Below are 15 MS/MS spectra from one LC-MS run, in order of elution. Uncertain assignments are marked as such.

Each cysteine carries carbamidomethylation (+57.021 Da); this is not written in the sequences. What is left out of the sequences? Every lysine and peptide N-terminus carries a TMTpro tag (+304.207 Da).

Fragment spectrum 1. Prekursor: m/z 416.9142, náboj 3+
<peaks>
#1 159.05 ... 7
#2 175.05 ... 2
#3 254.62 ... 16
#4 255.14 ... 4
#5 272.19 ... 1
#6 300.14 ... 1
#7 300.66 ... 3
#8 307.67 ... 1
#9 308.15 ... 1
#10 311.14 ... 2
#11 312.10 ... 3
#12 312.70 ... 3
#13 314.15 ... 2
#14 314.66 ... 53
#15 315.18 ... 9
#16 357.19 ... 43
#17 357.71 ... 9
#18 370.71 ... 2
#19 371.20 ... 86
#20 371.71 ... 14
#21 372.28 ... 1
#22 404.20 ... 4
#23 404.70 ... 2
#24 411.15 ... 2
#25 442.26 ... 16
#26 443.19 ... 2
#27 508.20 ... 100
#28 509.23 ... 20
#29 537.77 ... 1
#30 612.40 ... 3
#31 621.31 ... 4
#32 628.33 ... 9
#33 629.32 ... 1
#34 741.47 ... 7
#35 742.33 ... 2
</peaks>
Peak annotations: {"y1 +R": 175.05, "y2 +H": 312.10, "y3 +V": 411.15, "y4 +P": 508.20, "y4++": 254.62, "y5 +I": 621.31, "y6++ +W": 404.20, "b1 +H": 442.26, "b2 +W": 628.33, "b2++": 314.66, "b3 +I": 741.47, "b3++": 371.20, "Imm-W": 159.05, "b1 isotope": 443.19, "y4 isotope": 509.23, "b2 isotope": 629.32, "b3 isotope": 742.33}
Interpretation: HWIPVHR - 99%
Formula: C53[13C]7H90N16[15N]2O11 | Error: -0.3 ppm | Intensity explained: 76% | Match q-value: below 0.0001 | Residues the ladder does not order: none

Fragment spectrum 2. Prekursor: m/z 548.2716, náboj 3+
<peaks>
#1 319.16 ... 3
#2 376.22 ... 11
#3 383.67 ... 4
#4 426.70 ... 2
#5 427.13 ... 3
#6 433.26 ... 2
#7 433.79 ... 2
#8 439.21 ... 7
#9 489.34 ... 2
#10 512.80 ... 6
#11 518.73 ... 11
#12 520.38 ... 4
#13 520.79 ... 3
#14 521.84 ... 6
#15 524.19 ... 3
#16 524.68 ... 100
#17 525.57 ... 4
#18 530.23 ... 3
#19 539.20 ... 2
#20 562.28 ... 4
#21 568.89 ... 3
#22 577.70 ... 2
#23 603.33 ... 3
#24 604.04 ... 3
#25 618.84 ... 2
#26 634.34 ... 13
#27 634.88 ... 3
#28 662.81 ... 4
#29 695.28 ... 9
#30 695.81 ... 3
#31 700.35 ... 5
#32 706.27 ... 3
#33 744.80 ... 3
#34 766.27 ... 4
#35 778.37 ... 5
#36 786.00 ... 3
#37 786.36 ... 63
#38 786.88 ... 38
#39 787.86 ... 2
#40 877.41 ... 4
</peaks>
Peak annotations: {"y3 +SGR": 319.16, "y4 +G": 376.22, "y6 +NL": 603.33, "y7++ +Y": 383.67, "y8++ +V": 433.26, "b5": 778.37, "b6 +V": 877.41, "b6++": 439.21, "b7++ +Y": 520.79, "b9++ +NL": 634.34, "b10++ +G": 662.81}
Interpretation: GDDGEVYNLGSGR - 90%
Formula: C62[13C]7H108N18[15N]2O26 | Error: +0.6 ppm | Intensity explained: 17% | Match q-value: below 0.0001 | Residues the ladder does not order: G1-E5, N8-L9, S11-R13

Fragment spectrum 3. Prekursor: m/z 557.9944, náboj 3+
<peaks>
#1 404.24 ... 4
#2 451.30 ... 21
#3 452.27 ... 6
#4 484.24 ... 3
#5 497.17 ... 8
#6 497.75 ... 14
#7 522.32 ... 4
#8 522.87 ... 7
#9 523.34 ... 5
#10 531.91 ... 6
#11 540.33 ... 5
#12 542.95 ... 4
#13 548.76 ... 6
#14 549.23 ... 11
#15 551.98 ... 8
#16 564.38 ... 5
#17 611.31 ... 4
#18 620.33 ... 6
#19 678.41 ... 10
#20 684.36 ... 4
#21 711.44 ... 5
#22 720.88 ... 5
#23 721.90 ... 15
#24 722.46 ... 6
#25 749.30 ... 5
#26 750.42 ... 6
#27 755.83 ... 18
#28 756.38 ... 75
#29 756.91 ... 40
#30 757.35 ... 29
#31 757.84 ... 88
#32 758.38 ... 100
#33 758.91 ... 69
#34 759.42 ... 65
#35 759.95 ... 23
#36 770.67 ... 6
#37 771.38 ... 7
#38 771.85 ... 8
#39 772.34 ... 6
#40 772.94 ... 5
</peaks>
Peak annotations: {"y1 +K": 451.30, "y2 +L": 564.38, "y3 +N": 678.41, "y4++ +E": 404.24, "b5++": 497.75, "prec-H2O+++": 551.98}
Interpretation: FREQENLK - 90%
Formula: C62[13C]14H124N16[15N]4O21 | Error: +0.8 ppm | Intensity explained: 9% | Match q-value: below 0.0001 | Residues the ladder does not order: F1-Q4

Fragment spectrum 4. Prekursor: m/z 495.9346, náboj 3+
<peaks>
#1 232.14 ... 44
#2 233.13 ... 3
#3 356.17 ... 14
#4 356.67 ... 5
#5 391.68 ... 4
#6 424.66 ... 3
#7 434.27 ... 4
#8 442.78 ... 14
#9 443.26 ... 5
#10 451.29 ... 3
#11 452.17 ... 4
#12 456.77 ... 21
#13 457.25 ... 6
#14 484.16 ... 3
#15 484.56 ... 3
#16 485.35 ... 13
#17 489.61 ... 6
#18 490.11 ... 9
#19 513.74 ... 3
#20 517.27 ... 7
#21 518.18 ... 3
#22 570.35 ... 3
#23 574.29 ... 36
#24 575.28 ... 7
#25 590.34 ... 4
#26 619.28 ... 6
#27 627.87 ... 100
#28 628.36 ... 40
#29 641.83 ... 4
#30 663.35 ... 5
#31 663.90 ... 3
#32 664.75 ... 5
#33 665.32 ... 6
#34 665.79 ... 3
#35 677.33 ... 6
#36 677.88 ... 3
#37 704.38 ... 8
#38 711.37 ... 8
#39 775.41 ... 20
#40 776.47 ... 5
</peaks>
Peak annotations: {"y2 +GR": 232.14, "y5 +GLD": 517.27, "y6 +G": 574.29, "y7 +H": 711.37, "y7++": 356.17, "y8++ +A": 391.68, "b2 +WV": 590.34, "b3 +N": 704.38, "b4 +A": 775.41, "b5++ +H": 456.77, "b6++ +G": 485.35, "b7++ +G": 513.74, "b8++ +L": 570.35, "b9++ +D": 627.87, "y4-NH3": 443.26, "prec-H2O+++": 490.11, "y5 isotope": 518.18, "y6 isotope": 575.28, "b4 isotope": 776.47}
Interpretation: WVNAHGGLDGR - 99%
Formula: C59[13C]7H101N19[15N]2O18 | Error: +0.7 ppm | Intensity explained: 70% | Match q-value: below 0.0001 | Residues the ladder does not order: W1-V2, G10-R11

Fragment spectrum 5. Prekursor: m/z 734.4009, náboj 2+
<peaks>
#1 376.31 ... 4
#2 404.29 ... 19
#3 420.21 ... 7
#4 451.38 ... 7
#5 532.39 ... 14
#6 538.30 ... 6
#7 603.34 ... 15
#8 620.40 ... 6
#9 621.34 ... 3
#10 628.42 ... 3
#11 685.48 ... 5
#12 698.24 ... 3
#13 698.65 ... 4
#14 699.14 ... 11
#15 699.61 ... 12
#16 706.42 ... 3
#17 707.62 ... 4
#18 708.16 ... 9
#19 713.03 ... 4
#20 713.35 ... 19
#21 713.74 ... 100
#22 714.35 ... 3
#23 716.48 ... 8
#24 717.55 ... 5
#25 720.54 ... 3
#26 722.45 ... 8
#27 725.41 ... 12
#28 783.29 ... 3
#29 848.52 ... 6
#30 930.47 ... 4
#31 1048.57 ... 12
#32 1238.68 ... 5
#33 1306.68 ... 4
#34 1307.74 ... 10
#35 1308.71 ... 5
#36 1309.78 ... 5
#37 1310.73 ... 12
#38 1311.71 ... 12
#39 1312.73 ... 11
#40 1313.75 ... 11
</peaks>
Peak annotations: {"y1 +K": 451.38, "y2 +S": 538.30, "y3 +F": 685.48, "y4 +Y": 848.52, "y6 +AE": 1048.57, "b1 +D": 420.21, "b3 +AE": 620.40, "b4 +Y": 783.29, "b5 +F": 930.47, "b3-NH3": 603.34, "prec-H2O++": 725.41, "b3 isotope": 621.34}
Interpretation: DAEYFSK - 90%
Formula: C55[13C]14H104N10[15N]4O20 | Error: -2.0 ppm | Intensity explained: 22% | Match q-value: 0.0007 | Residues the ladder does not order: A2-E3

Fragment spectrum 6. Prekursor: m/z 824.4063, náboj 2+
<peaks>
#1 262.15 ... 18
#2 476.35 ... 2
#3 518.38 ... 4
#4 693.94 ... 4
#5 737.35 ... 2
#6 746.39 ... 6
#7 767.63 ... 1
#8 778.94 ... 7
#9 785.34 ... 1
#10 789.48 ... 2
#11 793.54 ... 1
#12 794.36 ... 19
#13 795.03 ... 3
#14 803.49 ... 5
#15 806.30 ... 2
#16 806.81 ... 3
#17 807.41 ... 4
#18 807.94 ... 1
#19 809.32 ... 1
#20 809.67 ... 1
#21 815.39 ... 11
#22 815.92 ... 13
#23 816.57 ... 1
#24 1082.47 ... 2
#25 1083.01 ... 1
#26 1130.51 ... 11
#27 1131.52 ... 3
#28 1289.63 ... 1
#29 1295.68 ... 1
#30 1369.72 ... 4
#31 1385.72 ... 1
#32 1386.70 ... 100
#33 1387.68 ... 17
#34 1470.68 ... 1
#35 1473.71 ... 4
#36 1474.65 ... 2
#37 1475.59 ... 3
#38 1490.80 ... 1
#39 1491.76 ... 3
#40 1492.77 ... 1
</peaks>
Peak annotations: {"y2 +SR": 262.15, "y8": 1130.51, "b2 +GR": 518.38, "b8": 1386.70, "b8++": 693.94, "b9 +S": 1473.71, "b8-NH3": 1369.72, "prec-H2O++": 815.39, "y8 isotope": 1131.52, "b8 isotope": 1387.68, "b9 isotope": 1474.65}
Interpretation: GRPWYCFDSR - 90%
Formula: C68[13C]7H107N19[15N]2O19S | Error: +1.9 ppm | Intensity explained: 66% | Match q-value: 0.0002 | Residues the ladder does not order: G1-R2, P3-D8

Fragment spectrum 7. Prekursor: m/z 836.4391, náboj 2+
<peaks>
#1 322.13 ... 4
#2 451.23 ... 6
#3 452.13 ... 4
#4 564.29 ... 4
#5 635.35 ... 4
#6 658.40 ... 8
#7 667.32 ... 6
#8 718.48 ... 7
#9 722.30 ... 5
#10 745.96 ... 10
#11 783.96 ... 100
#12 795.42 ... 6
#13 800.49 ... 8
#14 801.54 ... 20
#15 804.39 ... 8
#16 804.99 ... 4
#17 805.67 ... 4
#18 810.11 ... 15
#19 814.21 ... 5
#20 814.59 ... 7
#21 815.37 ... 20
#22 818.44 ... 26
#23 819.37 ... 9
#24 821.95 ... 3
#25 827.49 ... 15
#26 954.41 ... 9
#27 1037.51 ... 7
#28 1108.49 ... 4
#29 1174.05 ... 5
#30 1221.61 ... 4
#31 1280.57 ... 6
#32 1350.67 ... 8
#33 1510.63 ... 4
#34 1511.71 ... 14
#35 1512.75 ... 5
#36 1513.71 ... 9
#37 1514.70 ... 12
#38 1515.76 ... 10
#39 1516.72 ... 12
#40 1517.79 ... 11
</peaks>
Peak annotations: {"y2 +FR": 322.13, "y3 +E": 451.23, "y6 +PVA": 718.48, "y7 +T": 819.37, "y9 +SM": 1037.51, "y10 +A": 1108.49, "y12 +TA": 1280.57, "b3 +STA": 564.29, "b4 +A": 635.35, "b5 +S": 722.30, "b7 +MT": 954.41, "b10 +PVA": 1221.61, "b11 +E": 1350.67, "prec-H2O++": 827.49}
Interpretation: STAASMTPVAEFR - 99%
Formula: C66[13C]7H119N17[15N]2O23S | Error: +0.8 ppm | Intensity explained: 21% | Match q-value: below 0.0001 | Residues the ladder does not order: T2-A3, P8-A10, F12-R13

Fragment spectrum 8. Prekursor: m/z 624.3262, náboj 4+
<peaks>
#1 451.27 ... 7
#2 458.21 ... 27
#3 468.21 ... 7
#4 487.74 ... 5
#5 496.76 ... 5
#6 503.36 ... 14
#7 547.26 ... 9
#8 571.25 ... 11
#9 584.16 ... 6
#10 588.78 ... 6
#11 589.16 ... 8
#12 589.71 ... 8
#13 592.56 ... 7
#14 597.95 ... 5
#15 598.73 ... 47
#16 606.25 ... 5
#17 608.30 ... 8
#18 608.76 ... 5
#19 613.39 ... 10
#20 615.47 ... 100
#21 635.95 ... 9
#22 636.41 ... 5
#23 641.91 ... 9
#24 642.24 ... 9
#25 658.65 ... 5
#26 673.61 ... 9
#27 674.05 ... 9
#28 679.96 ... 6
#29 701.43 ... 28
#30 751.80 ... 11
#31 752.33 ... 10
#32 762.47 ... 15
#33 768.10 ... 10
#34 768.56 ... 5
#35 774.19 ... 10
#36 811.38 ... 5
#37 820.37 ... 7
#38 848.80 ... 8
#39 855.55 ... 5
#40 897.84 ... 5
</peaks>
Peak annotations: {"y4": 458.21, "y5 +L": 571.25, "y10++": 608.30, "y13++ +TAD": 751.80, "y15++ +GH": 848.80, "y16+++ +P": 598.73, "b2 +VV": 503.36, "b15+++": 642.24, "b19+++": 774.19, "b8++ or y14+++": 547.26, "b4 or y12++": 701.43}
Interpretation: VVPTPGHTADSLCFHLPADR - 99%
Formula: C104[13C]7H173N29[15N]2O32S | Error: -0.1 ppm | Intensity explained: 38% | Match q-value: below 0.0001 | Residues the ladder does not order: V1-V2, P3-T4, G6-H7, T8-D10, S11-H15, P17-D19

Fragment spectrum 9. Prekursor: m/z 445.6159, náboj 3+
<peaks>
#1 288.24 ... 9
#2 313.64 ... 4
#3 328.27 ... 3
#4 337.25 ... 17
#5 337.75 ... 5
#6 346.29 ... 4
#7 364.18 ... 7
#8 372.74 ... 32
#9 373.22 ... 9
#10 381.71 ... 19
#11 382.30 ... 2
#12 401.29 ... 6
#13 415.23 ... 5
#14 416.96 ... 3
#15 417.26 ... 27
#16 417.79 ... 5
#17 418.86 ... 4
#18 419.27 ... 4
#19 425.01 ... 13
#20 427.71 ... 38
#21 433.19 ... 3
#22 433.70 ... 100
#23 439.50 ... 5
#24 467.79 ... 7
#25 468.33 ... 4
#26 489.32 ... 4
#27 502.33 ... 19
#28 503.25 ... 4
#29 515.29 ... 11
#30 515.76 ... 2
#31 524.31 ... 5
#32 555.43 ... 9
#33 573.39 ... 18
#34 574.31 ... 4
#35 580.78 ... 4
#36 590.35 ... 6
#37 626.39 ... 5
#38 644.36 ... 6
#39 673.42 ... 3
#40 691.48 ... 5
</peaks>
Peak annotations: {"y2 +LR": 288.24, "y3 +L": 401.29, "y4 +T": 502.33, "y5 +A": 573.39, "y6 +A": 644.36, "y7++ +T": 373.22, "b2 +LA": 489.32, "b3 +T": 590.35, "b4 +T": 691.48, "b5++ +A": 381.71, "b6++ +A": 417.26, "b7++ +T": 467.79, "b8++ +L": 524.31, "b4-H2O": 673.42, "b5-H2O++": 372.74, "b8-H2O++": 515.29, "y4 isotope": 503.25, "y5 isotope": 574.31}
Interpretation: LATTAATLLR - 99%
Formula: C53[13C]7H108N14[15N]2O17 | Error: +0.4 ppm | Intensity explained: 44% | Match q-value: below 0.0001 | Residues the ladder does not order: L1-A2, L9-R10

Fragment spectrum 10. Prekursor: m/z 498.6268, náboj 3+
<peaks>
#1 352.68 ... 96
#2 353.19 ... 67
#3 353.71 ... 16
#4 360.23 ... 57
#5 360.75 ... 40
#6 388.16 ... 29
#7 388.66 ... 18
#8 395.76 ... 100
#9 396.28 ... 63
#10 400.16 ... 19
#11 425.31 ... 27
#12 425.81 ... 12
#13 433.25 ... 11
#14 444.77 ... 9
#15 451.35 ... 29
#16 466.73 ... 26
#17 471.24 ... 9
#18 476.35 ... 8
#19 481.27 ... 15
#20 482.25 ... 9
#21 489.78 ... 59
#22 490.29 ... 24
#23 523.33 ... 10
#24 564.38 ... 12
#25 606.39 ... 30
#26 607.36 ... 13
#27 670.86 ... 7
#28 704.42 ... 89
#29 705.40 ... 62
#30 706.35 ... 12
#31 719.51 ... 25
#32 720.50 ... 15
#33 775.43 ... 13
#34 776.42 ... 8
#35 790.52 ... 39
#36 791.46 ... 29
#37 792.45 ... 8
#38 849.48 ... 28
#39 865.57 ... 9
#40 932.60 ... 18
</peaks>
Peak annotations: {"y6": 704.42, "y6++": 352.68, "y7 +A": 775.43, "y7++": 388.16, "b3 +TSL": 606.39, "b4 +L": 719.51, "b5 +A": 790.52, "b5++": 395.76, "b2-NH3": 476.35, "y8++ or b6++": 444.77, "b4 isotope": 720.50, "y7 isotope": 776.42}
Interpretation: TSLLAPDVFAR - 90%
Formula: C62[13C]7H113N15[15N]2O19 | Error: +0.8 ppm | Intensity explained: 39% | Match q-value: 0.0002 | Residues the ladder does not order: T1-L3, P6-R11

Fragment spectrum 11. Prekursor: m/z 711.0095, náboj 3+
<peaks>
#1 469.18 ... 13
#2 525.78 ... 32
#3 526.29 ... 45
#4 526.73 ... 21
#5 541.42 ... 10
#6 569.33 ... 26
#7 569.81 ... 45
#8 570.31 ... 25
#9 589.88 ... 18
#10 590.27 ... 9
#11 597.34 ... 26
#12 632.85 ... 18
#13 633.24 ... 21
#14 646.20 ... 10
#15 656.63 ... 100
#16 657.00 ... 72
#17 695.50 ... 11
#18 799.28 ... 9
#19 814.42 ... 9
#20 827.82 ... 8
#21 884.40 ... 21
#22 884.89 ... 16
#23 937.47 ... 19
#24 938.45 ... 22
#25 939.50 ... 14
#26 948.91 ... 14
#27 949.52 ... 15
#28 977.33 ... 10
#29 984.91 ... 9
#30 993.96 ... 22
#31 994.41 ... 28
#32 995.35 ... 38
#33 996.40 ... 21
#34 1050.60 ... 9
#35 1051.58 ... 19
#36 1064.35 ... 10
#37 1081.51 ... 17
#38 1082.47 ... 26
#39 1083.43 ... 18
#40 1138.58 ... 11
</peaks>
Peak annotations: {"y9": 994.41, "y10 +S": 1081.51, "b5": 937.47, "b6 +I": 1050.60, "b6++": 525.78, "b14++": 949.52}
Interpretation: EFLDQISPEDFGTNSQ - 60% or something else - 40%

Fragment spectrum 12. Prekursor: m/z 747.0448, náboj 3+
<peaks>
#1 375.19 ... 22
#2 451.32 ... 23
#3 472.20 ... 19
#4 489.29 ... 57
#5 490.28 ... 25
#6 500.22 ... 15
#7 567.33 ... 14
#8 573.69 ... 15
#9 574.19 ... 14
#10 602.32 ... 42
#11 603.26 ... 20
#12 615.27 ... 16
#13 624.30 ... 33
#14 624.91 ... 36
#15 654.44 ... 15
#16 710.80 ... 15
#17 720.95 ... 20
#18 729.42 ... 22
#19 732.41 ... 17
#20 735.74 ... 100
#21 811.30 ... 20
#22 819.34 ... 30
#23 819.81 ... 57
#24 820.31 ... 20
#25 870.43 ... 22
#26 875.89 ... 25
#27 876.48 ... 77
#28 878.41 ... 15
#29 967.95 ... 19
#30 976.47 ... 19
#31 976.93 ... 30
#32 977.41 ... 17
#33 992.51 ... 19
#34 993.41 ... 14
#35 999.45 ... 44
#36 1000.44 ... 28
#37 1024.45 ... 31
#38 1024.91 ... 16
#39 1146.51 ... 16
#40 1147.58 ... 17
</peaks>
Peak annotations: {"y3 +SIR": 375.19, "y4 +N": 489.29, "y5 +I": 602.32, "y7 +EF": 878.41, "y8 +N": 992.51, "b2 +YV": 567.33, "b3 +S": 654.44, "b5 +SE": 870.43, "b6 +E": 999.45, "b7 +F": 1146.51, "b8++ +T": 624.30, "b11++ +NEF": 819.81, "b12++ +I": 875.89, "b14++ +NS": 976.93, "y4-NH3": 472.20, "y6-NH3": 732.41, "b8-H2O++": 615.27, "y4 isotope": 490.28, "y5 isotope": 603.26, "y8 isotope": 993.41, "b6 isotope": 1000.44}
Interpretation: YVSSEEFTNEFINSIR - 99%
Formula: C94[13C]7H152N22[15N]2O33 | Error: -0.2 ppm | Intensity explained: 51% | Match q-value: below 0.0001 | Residues the ladder does not order: Y1-V2, S4-E5, E10-F11, I15-R16

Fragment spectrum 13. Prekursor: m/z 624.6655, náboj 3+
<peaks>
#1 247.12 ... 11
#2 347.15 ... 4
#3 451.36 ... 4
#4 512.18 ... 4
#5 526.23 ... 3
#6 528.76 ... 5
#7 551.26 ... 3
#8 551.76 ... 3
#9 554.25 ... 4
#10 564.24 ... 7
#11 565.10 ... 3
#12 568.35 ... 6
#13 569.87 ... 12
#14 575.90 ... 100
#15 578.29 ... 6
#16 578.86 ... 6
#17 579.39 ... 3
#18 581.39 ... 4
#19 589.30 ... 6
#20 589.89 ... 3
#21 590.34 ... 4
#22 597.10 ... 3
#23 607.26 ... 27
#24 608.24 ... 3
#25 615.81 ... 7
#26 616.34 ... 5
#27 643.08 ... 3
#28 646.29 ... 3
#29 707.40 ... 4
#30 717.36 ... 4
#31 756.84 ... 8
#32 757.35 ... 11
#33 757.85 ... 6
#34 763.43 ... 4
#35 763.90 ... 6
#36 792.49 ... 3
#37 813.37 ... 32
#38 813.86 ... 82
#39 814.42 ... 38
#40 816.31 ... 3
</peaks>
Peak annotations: {"y3 +GDR": 347.15, "y6 +DAL": 646.29, "y7 +A": 717.36, "y8 +V": 816.31, "b12++": 763.43}
Interpretation: FAEYAGIVADALGDR - 90%
Formula: C78[13C]7H131N19[15N]2O26 | Error: -0.2 ppm | Intensity explained: 4% | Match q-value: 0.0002 | Residues the ladder does not order: F1-I7, D10-L12, G13-R15

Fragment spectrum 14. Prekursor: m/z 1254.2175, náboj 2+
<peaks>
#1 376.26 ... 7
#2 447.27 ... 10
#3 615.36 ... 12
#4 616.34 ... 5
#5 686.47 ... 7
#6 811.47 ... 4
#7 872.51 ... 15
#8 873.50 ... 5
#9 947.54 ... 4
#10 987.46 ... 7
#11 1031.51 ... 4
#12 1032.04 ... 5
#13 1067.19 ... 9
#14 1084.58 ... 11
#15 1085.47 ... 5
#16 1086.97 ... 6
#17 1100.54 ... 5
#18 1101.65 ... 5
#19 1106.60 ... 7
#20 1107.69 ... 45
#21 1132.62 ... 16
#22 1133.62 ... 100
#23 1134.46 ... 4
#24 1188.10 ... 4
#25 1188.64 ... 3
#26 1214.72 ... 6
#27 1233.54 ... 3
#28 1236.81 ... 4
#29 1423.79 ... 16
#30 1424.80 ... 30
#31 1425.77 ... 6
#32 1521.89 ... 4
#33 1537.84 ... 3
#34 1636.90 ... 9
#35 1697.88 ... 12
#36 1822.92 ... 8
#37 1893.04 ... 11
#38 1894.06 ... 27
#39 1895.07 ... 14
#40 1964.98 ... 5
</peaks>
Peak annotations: {"y6": 686.47, "y8 +AD": 872.51, "y9 +D": 987.46, "y10 +L": 1100.54, "y13 +PLL": 1423.79, "y17": 1893.04, "y19++ +PA": 1031.51, "b1 +A": 376.26, "b2 +A": 447.27, "b4 +PA": 615.36, "b6 +PV": 811.47, "b8 +CL": 1084.58, "b4 isotope": 616.34, "y8 isotope": 873.50, "b8 isotope": 1085.47, "y10 isotope": 1101.65}
Interpretation: AAPAPVCLPLLLDADEAVVLR - 90%
Formula: C107[13C]7H192N26[15N]2O32S | Error: +2.0 ppm | Intensity explained: 27% | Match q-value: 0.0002 | Residues the ladder does not order: P3-A4, P5-V6, C7-L8, P9-L11, A14-D15, E16-R21

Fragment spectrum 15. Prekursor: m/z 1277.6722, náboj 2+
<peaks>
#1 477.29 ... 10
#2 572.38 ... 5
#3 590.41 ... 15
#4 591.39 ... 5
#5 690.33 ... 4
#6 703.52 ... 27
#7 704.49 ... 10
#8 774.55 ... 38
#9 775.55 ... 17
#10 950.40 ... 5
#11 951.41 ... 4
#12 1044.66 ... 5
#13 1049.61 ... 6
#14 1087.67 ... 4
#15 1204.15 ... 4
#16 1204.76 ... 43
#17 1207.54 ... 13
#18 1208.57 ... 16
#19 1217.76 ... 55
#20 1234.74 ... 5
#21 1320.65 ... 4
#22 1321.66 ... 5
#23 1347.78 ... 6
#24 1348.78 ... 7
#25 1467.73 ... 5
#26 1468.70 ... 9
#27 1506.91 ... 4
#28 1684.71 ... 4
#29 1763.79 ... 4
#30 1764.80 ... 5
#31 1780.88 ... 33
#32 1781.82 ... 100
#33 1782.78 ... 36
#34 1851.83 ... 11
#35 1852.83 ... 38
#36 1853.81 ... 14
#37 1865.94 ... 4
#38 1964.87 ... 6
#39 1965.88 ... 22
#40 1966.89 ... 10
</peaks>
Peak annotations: {"y5": 690.33, "y7 +ME": 950.40, "y10 +GSI": 1207.54, "y11 +I": 1320.65, "y12 +F": 1467.73, "y15 +PSE": 1780.88, "y16 +A": 1851.83, "y17 +L": 1964.87, "b2 +AT": 477.29, "b3 +I": 590.41, "b4 +L": 703.52, "b5 +A": 774.55, "b8 +PSE": 1087.67, "b9 +F": 1234.74, "b10 +I": 1347.78, "y15-NH3": 1763.79, "b3-H2O": 572.38, "b3 isotope": 591.39, "b4 isotope": 704.49, "b5 isotope": 775.55, "y7 isotope": 951.41, "y15-NH3 isotope": 1764.80}
Interpretation: ATILAPSEFIGSIMELCQNR - 90%
Formula: C105[13C]7H185N27[15N]2O34S2 | Error: +1.7 ppm | Intensity explained: 38% | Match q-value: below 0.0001 | Residues the ladder does not order: A1-T2, P6-E8, G11-I13, M14-E15, L16-R20

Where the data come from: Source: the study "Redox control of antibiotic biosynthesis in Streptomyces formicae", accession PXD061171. This sample is of Streptomyces formicae origin. Conditions of this sample: material: whole-cell biomass; medium: SFM agar; time: 5 days growth. The proteins were cleaved with trypsin. Tandem mass spectra were obtained on Orbitrap Eclipse by means of CID fragmentation. The fragment scans are low resolution (about ±0.5 m/z).